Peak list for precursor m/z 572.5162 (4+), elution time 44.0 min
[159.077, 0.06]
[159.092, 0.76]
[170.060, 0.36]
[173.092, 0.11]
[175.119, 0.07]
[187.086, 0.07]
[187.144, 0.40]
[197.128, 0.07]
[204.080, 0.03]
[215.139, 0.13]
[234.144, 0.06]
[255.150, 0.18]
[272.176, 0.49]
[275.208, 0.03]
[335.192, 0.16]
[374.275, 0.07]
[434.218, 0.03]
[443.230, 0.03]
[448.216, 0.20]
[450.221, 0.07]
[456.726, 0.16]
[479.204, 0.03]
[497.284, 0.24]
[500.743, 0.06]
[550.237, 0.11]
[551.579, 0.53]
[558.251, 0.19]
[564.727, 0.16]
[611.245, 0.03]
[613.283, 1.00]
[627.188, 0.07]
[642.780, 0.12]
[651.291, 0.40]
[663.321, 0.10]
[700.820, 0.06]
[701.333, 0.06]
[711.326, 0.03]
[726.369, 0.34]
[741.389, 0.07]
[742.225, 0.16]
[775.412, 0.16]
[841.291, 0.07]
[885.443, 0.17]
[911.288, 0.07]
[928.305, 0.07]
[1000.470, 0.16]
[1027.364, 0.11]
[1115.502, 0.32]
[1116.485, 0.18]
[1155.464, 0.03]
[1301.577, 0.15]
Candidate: LTAEGGETGAVWDDGSHDDVKK (confidence 90%)
PTMs: none; Calculated mass: 2286.0400 Da; Error: -1.9 ppm; Explained intensity: 36%; Backbone bonds with an ion: 9 of 21; Protein match: Jacalin-related lectin 34 (JAL34, O04310); Protein's organism: Arabidopsis thaliana; Precursor neutral mass: 2286.036 Da
Peak annotations:
imm(W) 159.092
a2 187.144
b2-H2O 197.128
b2 215.139
y2 275.208
y3 374.275
y8-H2O²⁺ 434.218
y8²⁺ 443.230
y9²⁺ 500.743
y10²⁺ 558.251
y11-NH3²⁺ 642.780
y11²⁺ 651.291
y12²⁺ 700.820
y6 741.389
y8 885.443
y9 1000.470
y10 1115.502
y11 1301.577

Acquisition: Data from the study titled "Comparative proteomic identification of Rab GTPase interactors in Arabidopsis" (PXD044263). Species of origin: Arabidopsis thaliana. Experimental condition: strain: Col-0; material: roots; treatment: naphthyl acetic acid; dose: 5 µM; time: 3 days after treatment (17 days growth); medium: 0.3x Murashige and Skoog, 1% sucrose, liquid; extract: anti-GFP co-immunoprecipitation of crosslinked microsomes. Proteins were cut into peptides with trypsin. The mass spectrometer was Q Exactive.